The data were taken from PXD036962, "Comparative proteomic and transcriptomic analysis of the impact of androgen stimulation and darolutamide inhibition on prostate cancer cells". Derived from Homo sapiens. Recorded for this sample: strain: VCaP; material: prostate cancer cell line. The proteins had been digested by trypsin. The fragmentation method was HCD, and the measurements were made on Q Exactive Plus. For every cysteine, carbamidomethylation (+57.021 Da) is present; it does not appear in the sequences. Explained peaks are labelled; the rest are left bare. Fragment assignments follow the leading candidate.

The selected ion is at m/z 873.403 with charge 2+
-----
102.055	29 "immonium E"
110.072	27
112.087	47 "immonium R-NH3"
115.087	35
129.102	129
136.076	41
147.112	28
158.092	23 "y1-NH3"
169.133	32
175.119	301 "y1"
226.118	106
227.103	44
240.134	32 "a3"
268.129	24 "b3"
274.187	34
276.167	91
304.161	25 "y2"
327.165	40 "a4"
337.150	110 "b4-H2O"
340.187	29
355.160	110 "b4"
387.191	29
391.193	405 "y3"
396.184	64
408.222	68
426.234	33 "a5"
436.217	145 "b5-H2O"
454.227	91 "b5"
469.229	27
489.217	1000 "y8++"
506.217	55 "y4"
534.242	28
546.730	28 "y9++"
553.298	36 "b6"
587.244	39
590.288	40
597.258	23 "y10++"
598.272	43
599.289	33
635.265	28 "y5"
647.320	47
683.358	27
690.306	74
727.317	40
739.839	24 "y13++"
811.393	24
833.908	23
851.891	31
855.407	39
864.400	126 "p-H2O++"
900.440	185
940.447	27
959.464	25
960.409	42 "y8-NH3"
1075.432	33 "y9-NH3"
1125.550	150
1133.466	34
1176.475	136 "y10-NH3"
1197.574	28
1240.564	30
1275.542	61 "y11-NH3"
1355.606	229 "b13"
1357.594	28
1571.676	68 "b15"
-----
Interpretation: LN[Ammonia-loss]GSVVTDGEREDSER (moderate)